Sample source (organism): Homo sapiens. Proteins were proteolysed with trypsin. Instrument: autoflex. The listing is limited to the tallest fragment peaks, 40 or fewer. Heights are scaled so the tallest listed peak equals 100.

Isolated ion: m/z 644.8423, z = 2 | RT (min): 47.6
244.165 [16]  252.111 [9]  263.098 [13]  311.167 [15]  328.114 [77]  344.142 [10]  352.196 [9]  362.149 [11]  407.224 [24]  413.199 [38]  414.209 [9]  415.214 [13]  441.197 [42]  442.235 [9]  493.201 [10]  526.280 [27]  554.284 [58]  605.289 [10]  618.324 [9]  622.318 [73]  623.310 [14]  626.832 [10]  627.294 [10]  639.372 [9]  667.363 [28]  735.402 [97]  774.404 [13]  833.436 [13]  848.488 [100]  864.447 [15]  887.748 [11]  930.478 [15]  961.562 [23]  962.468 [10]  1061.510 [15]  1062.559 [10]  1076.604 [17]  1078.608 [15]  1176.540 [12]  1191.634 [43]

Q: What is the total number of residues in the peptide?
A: 11 residues in total.

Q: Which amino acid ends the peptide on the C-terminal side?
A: Lysine, written K.

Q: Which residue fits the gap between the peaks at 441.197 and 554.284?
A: The gap equals 113.087 and corresponds to leucine or isoleucine (L/I), which has a residue mass of 113.084.

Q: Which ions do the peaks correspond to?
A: [(244.165, "y2"), (407.224, "y3"), (622.318, "y5"), (735.402, "y6"), (848.488, "y7"), (961.562, "y8"), (1076.604, "y9"), (1191.634, "y10"), (328.114, "b3"), (441.197, "b4"), (554.284, "b5"), (667.363, "b6"), (605.289, "y5-NH3"), (864.447, "b8-H2O"), (639.372, "a6"), (344.142, "int. DDL")]

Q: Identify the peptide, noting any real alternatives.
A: PDDLLINTYPK (0.99)

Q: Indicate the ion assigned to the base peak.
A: m/z 848.488 is assigned as y7, that is, the last 7 residues (LINTYPK), charge 1+.

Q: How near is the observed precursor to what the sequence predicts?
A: Calc. m/z 644.8428, error -0.8 ppm.